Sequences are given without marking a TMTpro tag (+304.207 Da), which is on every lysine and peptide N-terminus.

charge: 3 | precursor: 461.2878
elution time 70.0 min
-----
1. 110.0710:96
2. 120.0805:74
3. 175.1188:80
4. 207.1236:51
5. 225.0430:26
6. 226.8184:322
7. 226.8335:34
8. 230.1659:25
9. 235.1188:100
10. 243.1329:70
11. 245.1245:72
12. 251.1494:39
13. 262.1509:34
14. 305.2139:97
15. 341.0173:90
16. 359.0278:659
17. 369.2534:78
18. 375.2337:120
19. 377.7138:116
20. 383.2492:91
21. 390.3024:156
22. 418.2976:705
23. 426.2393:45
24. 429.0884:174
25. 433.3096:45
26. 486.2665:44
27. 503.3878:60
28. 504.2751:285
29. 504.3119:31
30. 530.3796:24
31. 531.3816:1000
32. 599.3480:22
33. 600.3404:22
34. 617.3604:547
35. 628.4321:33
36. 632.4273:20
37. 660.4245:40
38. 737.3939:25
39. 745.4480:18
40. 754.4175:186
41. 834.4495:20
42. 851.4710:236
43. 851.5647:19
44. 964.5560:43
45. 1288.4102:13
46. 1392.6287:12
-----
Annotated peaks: 175.1188 is y(1) +R, 262.1509 is y(2) +S, 375.2337 is y(3) +I, 504.2751 is y(4) +E, 617.3604 is y(5) +L, 754.4175 is y(6) +H, 377.7138 is y(6) 2+, 851.4710 is y(7) +P, 426.2393 is y(7) 2+, 964.5560 is y(8) +L, 418.2976 is b(1) +L, 531.3816 is b(2) +L, 628.4321 is b(3) +P, 383.2492 is b(4) 2+ +H, 504.3119 is b(6) 2+ +LE, 245.1245 is y(2)-NH3, 486.2665 is y(4)-H2O, 599.3480 is y(5)-H2O, 737.3939 is y(6)-NH3, 834.4495 is y(7)-NH3, 390.3024 is a(1), 503.3878 is a(2), 207.1236 is int. PH-CO, 235.1188 is int. PH, 243.1329 is int. LE, 251.1494 is int. HL, 110.0710 is immonium H, 305.2139 is tag ion
Proposed peptide: LLPHLEISR (90%) / LLPHIEISR (5%)
I/L variants: identical fragment masses.
Mods: only the fixed ones
Precursor mass error: +0.1 ppm
Matched intensity: 72%
Bonds covered: 8 of 8
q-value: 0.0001
Observed mass: 1380.842 Da
Order taken from the database: none

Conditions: Digestion: trypsin. The data come from Orbitrap Fusion Lumos.